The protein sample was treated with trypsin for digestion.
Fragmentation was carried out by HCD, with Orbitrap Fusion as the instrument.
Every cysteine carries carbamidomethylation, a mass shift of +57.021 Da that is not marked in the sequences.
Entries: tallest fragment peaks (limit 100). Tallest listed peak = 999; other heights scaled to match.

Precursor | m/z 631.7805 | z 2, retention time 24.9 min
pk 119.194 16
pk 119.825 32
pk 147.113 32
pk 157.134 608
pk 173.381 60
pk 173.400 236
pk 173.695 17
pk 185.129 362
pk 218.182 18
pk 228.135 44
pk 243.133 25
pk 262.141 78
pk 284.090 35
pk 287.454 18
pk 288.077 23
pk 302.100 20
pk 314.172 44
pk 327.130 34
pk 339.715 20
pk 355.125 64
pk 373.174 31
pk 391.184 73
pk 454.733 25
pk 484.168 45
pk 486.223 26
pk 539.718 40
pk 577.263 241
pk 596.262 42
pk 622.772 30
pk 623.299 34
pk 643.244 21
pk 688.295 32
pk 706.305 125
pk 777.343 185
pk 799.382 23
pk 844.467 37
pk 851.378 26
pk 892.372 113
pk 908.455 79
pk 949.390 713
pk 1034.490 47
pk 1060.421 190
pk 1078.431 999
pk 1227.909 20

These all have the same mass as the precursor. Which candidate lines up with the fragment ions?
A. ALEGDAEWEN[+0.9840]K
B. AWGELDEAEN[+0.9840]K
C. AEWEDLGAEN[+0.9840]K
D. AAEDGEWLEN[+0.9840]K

A, ALEGDAEWEN[+0.9840]K. Matches (b and y ions) = 14 for A, 4 for B, 4 for C and 4 for D.

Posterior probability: 99%
Assigned peaks: 147.11 -> y1 | 262.14 -> y2 | 391.18 -> y3 | 577.26 -> y4 | 706.31 -> y5 | 777.34 -> y6 | 892.37 -> y7 | 949.39 -> y8 | 1078.43 -> y9 | 539.72 -> y9^2+ | 596.26 -> y10^2+ | 185.13 -> b2 | 314.17 -> b3 | 486.22 -> b5 | 373.17 -> y3-H2O | 688.30 -> y5-H2O | 1060.42 -> y9-H2O | 157.13 -> a2 | 622.77 -> precursor-H2O^2+ | 243.13 -> internal LE | 284.09 -> internal EGD-H2O | 302.10 -> internal EGD